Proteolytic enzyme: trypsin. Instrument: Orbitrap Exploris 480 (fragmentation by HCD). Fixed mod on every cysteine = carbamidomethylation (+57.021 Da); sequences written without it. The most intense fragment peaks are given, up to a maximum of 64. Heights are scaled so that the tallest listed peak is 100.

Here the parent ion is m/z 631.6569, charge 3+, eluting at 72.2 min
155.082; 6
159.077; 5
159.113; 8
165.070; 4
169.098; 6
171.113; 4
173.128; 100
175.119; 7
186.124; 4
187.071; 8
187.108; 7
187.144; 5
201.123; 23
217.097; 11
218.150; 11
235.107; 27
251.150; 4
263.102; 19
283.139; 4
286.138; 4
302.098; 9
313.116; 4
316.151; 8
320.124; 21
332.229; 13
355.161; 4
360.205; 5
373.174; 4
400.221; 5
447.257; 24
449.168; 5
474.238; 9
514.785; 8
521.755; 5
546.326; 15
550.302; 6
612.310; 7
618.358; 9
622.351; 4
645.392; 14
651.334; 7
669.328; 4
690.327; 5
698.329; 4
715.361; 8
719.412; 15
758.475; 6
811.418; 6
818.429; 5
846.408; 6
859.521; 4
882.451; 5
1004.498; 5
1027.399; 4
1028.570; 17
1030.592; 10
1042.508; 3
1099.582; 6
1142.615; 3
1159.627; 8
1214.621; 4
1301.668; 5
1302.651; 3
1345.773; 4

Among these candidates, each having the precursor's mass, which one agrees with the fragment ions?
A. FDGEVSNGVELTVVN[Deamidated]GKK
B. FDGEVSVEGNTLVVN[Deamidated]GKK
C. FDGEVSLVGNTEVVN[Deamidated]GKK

Answer: B

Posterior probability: 95%
What each peak is: 235.11 is a2; 263.10 is b2; 286.14 is internal GEV; 302.10 is internal DGE; 316.15 is internal EVS; 320.12 is b3; 332.23 is y3; 373.17 is internal GEVS; 400.22 is internal VN[Deamidated]GK; 447.26 is y4; 449.17 is b4; 546.33 is y5; 645.39 is y6; 758.48 is y7; 859.52 is y8; 1030.59 is y10; 1142.62 is y11-17; 1159.63 is y11